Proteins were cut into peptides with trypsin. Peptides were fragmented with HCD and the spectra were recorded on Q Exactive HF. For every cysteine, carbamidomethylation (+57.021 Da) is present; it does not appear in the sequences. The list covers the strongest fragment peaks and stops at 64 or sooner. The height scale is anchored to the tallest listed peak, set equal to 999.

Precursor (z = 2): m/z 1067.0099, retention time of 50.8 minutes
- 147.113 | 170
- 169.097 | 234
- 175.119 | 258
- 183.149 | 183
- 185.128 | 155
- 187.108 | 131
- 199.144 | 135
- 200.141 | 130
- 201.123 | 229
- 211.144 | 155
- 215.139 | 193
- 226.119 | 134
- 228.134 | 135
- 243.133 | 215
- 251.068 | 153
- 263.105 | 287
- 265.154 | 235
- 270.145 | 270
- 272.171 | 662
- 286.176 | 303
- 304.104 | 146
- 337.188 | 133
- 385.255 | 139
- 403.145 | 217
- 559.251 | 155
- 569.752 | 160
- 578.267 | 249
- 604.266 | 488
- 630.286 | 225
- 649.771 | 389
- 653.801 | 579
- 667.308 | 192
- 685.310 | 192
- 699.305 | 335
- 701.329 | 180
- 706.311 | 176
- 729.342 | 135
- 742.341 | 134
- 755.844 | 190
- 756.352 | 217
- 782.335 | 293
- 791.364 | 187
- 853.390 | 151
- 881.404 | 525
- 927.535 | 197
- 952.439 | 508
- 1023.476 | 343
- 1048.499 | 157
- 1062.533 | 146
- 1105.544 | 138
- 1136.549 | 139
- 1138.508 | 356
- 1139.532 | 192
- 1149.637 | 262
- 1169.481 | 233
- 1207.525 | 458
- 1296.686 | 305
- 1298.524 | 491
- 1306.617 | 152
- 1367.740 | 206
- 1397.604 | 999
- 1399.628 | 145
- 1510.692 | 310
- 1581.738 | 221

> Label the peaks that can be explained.
1397.604 b12, 881.404 b7, 952.439 b8, 1298.524 b11, 649.771 b11^2+, 1138.508 b10, 1023.476 b9, 699.305 b12^2+, 1510.692 b13, 782.335 b6, 265.154 y2, 1581.738 b14, 756.352 b13^2+ iso1, 667.308 b5, 755.844 b13^2+, 791.364 b14^2+, 569.752 b10^2+

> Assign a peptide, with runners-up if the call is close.
KFEFDDVAADCVLASTVVF
Certainty: almost certain, 98%

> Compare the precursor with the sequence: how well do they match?
Using the theoretical m/z of 1067.0141, one obtains an error of -3.9 ppm.